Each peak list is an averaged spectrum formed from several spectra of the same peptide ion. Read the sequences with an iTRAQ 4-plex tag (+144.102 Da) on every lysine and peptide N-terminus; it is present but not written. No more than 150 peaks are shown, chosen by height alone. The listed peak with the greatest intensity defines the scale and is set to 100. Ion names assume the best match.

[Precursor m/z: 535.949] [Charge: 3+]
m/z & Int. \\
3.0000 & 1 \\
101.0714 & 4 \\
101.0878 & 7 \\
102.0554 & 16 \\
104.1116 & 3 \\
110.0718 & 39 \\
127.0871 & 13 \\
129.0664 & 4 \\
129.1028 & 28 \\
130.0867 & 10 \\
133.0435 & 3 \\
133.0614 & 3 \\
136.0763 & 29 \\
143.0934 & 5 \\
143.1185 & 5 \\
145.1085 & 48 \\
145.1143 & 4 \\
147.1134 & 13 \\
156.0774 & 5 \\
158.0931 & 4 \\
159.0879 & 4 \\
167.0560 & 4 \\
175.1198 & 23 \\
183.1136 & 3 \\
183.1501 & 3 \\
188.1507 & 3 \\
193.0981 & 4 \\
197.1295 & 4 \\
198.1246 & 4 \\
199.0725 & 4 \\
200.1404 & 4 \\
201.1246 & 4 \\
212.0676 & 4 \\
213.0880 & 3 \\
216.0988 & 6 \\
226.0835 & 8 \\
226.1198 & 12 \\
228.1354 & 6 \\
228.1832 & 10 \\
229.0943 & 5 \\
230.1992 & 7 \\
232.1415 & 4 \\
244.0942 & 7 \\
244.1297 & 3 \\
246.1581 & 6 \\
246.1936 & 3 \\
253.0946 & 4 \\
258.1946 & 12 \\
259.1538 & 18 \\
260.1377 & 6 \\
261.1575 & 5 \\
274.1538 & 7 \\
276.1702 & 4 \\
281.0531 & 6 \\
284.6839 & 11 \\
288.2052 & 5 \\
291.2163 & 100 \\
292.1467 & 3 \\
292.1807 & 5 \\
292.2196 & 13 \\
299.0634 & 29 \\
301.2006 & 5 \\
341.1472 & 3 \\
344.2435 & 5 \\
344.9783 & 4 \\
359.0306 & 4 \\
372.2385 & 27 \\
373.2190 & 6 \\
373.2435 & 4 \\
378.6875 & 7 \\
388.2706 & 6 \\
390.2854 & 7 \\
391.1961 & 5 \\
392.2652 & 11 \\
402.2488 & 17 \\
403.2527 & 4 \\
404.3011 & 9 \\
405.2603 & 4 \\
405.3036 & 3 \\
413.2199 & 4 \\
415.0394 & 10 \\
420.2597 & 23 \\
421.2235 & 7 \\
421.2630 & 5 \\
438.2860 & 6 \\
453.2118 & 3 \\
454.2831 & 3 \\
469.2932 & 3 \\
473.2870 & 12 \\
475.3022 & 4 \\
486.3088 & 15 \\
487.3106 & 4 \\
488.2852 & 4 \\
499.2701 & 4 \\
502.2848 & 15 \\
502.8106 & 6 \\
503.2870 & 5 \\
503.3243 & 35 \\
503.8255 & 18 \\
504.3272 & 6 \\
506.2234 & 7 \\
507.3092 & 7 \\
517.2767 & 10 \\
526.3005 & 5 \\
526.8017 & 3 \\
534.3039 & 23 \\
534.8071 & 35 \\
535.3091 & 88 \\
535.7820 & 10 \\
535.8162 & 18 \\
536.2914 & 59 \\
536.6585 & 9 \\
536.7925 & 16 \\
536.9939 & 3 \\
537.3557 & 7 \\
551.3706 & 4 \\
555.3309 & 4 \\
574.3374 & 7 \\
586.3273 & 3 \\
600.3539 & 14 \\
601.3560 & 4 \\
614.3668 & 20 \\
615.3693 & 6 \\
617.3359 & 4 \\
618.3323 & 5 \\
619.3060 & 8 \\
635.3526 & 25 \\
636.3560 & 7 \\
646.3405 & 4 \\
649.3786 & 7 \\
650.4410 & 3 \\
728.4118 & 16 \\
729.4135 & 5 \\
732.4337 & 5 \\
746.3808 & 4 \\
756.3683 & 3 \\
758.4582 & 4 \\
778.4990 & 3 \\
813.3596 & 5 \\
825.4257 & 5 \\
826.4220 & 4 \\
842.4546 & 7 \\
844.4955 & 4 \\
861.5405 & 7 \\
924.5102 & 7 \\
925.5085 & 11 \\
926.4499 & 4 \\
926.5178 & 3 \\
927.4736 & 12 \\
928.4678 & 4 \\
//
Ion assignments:
y1 +K	291.2163
y2 +E	420.2597
y3 +N	534.3039
y4 +T	635.3526
b1 +L	258.1946
b2 +N	372.2385
b4 +EI	614.3668
b5 +N	728.4118
b6 +N	842.4546
y2-H2O	402.2488
y3-NH3	517.2767
y4-H2O	617.3359
y5-H2O	746.3808
b6-NH3	825.4257
a1	230.1992
a2	344.2435
a3	473.2870
imm E	102.0554
whole tag	145.1085
y1 isotope	292.2196
b2 isotope	373.2435
y2-H2O isotope	403.2527
y2 isotope	421.2630
b4 isotope	615.3693
y4 isotope	636.3560
b5 isotope	729.4135
b6-NH3 isotope	826.4220
Assignment: LNEINNETNEK [very strong]
PTMs: only the fixed ones | Chemical formula: C61[13C]6H112N18[15N]2O25 | Stretches of unproven order: E3-I4

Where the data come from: organism=Plasmodium falciparum. Fragmentation: HCD.